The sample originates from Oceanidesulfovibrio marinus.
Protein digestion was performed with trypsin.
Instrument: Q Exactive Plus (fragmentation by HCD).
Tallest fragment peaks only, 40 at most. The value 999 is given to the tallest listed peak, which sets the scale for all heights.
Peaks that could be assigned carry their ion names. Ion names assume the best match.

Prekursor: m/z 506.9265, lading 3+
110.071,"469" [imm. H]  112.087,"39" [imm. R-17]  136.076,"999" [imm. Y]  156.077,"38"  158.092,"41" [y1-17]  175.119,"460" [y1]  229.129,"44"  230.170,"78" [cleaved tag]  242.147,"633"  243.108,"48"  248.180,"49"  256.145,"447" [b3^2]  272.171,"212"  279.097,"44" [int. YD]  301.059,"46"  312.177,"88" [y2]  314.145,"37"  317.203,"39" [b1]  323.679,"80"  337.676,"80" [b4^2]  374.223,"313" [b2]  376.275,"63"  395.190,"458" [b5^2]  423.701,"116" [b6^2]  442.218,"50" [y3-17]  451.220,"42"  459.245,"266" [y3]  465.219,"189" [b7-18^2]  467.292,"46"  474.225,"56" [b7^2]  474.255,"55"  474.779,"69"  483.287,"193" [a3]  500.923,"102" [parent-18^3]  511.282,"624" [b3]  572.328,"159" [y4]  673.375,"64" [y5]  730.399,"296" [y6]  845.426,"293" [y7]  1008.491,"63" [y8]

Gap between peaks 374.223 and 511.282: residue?
Subtraction gives 137.059, which matches the residue mass of histidine (H) (137.059).

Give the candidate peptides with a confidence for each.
{"[TMT6plex]-SGHYDGTIFHR": "99%"}